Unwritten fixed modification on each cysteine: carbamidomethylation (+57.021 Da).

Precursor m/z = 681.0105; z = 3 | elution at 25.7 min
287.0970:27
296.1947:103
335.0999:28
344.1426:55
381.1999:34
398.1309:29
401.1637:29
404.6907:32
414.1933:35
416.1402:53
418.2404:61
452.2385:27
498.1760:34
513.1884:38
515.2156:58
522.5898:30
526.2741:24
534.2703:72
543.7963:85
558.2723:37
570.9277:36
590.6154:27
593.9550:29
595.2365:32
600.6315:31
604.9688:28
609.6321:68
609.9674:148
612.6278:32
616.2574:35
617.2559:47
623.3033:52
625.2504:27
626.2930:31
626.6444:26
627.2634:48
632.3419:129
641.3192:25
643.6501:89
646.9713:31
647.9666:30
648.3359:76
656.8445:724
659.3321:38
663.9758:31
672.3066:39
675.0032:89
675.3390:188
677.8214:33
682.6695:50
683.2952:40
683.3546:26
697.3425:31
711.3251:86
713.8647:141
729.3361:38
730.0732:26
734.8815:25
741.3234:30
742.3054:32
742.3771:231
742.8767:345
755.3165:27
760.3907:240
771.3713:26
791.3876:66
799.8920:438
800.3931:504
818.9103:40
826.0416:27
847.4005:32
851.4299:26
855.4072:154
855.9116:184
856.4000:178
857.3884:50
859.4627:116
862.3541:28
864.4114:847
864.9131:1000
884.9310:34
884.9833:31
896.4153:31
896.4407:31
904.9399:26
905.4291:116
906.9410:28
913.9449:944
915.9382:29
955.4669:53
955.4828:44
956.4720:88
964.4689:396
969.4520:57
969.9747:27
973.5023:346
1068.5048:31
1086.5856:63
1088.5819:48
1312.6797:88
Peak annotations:
- y3, 418.2404
- y6, 760.3907
- y7, 859.4627
- y8, 973.5023
- y9, 1086.5856
- y9^2, 543.7963
- y11, 1312.6797
- y11^2, 656.8445
- y12^2, 713.8647
- y13^2, 742.3771
- y14^2, 799.8920
- y15^2, 864.4114
- y16^2, 913.9449
- y16^3, 609.6321
- y17^2, 964.4689
- b5, 558.2723
- b7, 729.3361
- y8-17, 956.4720
- y11-17^2, 648.3359
- y15-18^2, 855.4072
- y16-18^2, 904.9399
- y16-17^2, 905.4291
- y17-18^2, 955.4669
- b3-18, 296.1947
- b7-18, 711.3251
- parent-18^3, 675.0032
- parent-17^3, 675.3390
- int. DGN, 287.0970
- int. VED, 344.1426
- int. VEDG, 401.1637
- int. EDGN, 416.1402
- y16^3 isotope, 609.9674
- y13^2 isotope, 742.8767
- y14^2 isotope, 800.3931
- y15-18^2 isotope, 855.9116
- y15^2 isotope, 864.9131
First choice: LTVEDGNPEINVQVDRDK
Conf.: secure, 99%
Mods: none | Elemental formula: C85H141N25O33 | Precursor mass error: -1.3 ppm | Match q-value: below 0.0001

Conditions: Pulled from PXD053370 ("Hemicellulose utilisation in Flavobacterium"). Organism: Flavobacterium sp. F52. The sample: strain: DSM2064 (UW101); material: whole cells; medium: minimal A medium with xyloglucan. The protein sample was treated with trypsin for digestion. Instrument: Orbitrap Fusion.